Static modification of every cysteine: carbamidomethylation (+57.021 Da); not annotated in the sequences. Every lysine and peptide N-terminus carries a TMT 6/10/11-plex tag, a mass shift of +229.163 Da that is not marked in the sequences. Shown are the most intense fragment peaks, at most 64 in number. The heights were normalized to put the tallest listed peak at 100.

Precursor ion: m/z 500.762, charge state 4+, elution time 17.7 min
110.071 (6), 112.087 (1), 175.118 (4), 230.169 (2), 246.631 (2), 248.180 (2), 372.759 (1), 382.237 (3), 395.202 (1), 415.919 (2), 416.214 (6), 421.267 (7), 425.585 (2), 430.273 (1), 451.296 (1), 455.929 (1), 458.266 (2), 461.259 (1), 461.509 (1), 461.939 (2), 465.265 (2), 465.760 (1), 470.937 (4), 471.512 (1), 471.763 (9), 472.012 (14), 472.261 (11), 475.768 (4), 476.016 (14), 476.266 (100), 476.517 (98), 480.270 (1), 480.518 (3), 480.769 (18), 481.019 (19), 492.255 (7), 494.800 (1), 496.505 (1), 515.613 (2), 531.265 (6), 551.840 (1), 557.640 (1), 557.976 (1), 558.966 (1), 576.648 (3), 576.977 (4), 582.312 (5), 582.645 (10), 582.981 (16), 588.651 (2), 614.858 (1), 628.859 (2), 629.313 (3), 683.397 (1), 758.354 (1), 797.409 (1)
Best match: QGKS(ph)FREHPYGR, probability 0.99
Modified residues: phosphorylation on S4; Elemental formula: C80[13C]8H137N24[15N]2O25P; Theoretical neutral mass: 1999.0195 Da; From protein: KH domain-containing, RNA-binding, signal transduction-associated protein 1 (khdrbs1a, Q6NW56); Residues: 358-369; Organism: Danio rerio; Measured neutral mass: 1999.019 Da
Annotation:
- 175.118: y1 +R
- 395.202: y3 +YG
- 492.255: y4 +P
- 246.631: y4++
- 629.313: y5 +H
- 758.354: y6 +E
- 531.265: y8++ +FR
- 421.267: b4-H3PO4++
- 494.800: b5-H3PO4++
- 476.266: p-H3PO4++++
- 496.505: p-NH3++++
- 110.071: imm H
- 112.087: imm R-NH3
- 230.169: intact tag
- 476.517: p-H3PO4++++ isotope

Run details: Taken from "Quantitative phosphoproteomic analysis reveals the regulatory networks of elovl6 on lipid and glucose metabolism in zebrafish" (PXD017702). Sampled organism(s): Danio rerio. Sample conditions: material: liver; extract: IMAC phosphopeptide enrichment; tmt mix: wild type and elovl6 knockout livers. Enzymatic digestion was performed using trypsin. MS/MS on Q Exactive Plus, fragmentation by HCD.